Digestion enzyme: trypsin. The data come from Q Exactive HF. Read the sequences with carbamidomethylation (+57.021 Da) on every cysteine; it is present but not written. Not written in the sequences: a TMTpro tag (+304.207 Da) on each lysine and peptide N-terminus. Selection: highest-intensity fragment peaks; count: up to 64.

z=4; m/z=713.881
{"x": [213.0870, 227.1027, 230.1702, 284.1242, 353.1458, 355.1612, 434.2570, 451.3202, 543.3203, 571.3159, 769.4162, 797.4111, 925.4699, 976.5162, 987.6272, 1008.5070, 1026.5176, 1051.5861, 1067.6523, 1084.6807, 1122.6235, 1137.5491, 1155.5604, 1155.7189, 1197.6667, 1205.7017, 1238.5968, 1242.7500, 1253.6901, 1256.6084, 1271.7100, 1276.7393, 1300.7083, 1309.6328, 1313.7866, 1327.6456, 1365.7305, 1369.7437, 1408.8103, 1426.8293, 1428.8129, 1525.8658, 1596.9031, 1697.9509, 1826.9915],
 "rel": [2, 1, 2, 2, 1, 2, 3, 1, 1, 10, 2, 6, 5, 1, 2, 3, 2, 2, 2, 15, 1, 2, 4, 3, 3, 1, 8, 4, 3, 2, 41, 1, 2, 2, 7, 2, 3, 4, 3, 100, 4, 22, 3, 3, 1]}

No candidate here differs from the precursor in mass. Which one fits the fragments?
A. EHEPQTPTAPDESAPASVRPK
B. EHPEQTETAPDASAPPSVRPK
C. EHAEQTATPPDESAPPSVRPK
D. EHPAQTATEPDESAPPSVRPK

B; EHPEQTETAPDASAPPSVRPK. b and y ions that find a matching peak: 7 for A, 19 for B, 7 for C and 7 for D.

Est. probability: 0.99
Fragment ions:
ion	m/z
y12	1525.8658
y7	1084.6807
b2	571.3159
b8-H2O	1238.5968
y10	1313.7866
b4	797.4111
b5	925.4699
b7	1155.5604
y11	1428.8129
y9	1242.7500
y13	1596.9031
b6-H2O	1008.5070
y8	1155.7189
y14	1697.9509
b1	434.2570
a4	769.4162
b7-H2O	1137.5491
b8	1256.6084
b6	1026.5176
y6	987.6272
b9-H2O	1309.6328
b9	1327.6456
internal-APD	284.1242
y7-NH3	1067.6523
internal-PEQ	355.1612
a2	543.3203
y15	1826.9915
y1	451.3202